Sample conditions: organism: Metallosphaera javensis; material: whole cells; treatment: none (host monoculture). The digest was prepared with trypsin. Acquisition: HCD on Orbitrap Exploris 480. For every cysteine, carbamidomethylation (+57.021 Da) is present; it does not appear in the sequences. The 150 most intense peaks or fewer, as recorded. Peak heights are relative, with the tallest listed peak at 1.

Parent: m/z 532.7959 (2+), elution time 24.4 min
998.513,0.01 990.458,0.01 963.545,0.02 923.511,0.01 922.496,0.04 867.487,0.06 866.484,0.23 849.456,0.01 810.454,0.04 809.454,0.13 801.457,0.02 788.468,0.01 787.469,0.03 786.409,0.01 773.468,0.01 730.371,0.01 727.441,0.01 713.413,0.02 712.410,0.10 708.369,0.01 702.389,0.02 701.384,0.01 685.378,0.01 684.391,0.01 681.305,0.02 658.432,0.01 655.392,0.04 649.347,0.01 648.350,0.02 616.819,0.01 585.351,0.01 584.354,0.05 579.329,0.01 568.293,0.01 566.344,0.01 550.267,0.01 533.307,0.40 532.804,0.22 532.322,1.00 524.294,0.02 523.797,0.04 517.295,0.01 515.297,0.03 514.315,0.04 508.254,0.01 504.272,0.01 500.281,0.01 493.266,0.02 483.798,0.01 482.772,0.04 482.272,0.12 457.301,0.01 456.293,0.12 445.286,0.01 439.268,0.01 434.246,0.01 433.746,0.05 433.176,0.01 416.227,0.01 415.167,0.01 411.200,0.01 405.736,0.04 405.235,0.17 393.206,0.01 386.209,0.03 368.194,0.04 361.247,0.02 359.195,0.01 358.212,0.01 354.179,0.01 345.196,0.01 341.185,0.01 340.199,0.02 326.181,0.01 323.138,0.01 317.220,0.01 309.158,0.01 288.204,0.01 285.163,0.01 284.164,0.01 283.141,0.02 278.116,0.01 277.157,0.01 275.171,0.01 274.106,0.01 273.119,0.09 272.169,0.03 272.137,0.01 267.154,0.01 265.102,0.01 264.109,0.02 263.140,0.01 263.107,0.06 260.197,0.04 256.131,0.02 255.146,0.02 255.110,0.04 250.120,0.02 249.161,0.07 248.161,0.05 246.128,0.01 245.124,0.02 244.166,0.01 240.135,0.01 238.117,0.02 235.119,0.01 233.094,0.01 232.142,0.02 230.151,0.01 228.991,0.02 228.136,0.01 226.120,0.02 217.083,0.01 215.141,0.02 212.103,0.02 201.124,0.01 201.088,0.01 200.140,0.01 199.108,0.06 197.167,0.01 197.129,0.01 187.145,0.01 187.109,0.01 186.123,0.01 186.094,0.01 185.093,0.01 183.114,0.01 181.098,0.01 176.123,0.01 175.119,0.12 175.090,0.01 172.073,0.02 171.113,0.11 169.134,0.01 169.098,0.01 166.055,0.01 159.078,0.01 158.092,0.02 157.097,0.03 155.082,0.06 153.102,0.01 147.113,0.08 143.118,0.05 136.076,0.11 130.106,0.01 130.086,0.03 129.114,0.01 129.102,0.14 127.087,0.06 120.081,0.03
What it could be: {"TPGPGAQPAIR": "very strong, 99%"}
Modifications: none; Calculated mass: 1063.5774 Da; Precursor mass error: -0.2 ppm; Intensity explained: 31%; Cleavages seen: 9 of 10; Measured neutral mass: 1063.577 Da; Residues whose order the peaks leave open: P8-A9
Peak annotations:
- y1, 175.12
- y2, 288.20
- y4, 456.29
- y5, 584.35
- y6, 655.39
- y7, 712.41
- y8 2+, 405.24
- y9, 866.48
- y9 2+, 433.75
- y10, 963.55
- y10 2+, 482.27
- b2, 199.11
- b3, 256.13
- y1-NH3, 158.09
- y4-NH3, 439.27
- y5-NH3 2+, 284.16
- y9-NH3, 849.46
- b2-H2O, 181.10
- b3-H2O, 238.12
- a2, 171.11
- a3, 228.14
- int(PG-CO), 127.09
- int(PG), 155.08
- int(PA), 169.10
- int(GPG), 212.10
- int(QP), 226.12
- int(GPGA), 283.14
- int(PGPG), 309.16
- int(PGAQ), 354.18
- int(AQPA), 368.19
- int(PGPGAQ), 508.25
- R immonium, 129.11
- y1 iso1, 176.12
- y8 2+ iso1, 405.74
- y9 2+ iso1, 434.25
- y4 iso1, 457.30
- y10 2+ iso1, 482.77
- y7 iso1, 713.41
- y9 iso1, 867.49